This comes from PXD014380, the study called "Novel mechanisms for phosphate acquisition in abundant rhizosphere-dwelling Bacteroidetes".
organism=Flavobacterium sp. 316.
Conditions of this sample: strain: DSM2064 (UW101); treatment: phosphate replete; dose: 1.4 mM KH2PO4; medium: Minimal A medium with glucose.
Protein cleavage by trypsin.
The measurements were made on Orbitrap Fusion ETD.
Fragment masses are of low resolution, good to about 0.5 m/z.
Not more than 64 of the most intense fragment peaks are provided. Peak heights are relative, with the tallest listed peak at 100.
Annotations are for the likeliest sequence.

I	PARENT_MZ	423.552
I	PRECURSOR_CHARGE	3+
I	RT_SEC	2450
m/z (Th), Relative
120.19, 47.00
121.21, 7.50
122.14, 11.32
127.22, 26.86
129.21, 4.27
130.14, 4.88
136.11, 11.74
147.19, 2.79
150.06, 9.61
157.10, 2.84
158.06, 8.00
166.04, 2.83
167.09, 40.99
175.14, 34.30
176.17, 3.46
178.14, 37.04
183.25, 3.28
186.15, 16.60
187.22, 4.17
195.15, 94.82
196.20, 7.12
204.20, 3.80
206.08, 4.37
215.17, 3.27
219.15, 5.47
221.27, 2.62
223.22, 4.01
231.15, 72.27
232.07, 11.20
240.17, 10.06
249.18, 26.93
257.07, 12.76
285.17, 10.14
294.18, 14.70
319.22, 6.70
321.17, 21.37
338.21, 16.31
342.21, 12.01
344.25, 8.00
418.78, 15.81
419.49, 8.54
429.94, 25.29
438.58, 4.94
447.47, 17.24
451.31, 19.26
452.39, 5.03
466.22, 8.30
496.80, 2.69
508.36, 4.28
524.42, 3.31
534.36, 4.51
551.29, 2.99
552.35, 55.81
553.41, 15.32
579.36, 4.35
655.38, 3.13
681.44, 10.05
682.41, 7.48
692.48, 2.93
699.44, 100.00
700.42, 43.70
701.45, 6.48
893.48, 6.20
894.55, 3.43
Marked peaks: [(120.19, "imm F"), (136.11, "imm Y"), (157.10, "y1-H2O"), (175.14, "y1"), (249.18, "a2"), (321.17, "y2-NH3"), (338.21, "y2"), (418.78, "y6²⁺"), (447.47, "y7²⁺"), (451.31, "y3"), (452.39, "y3 isotope"), (466.22, "b8²⁺"), (496.80, "y8²⁺"), (534.36, "y4-H2O"), (552.35, "y4"), (553.41, "y4 isotope"), (681.44, "y5-H2O"), (699.44, "y5"), (700.42, "y5 isotope"), (893.48, "y7"), (894.55, "y7 isotope")]
Peptide: EFVGHFTLYR [very strong]
Modified residues: none
Monoisotopic mass: 1267.6350 Da
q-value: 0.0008
Precursor neutral mass: 1267.634 Da
Residues whose order the peaks leave open: E1-F2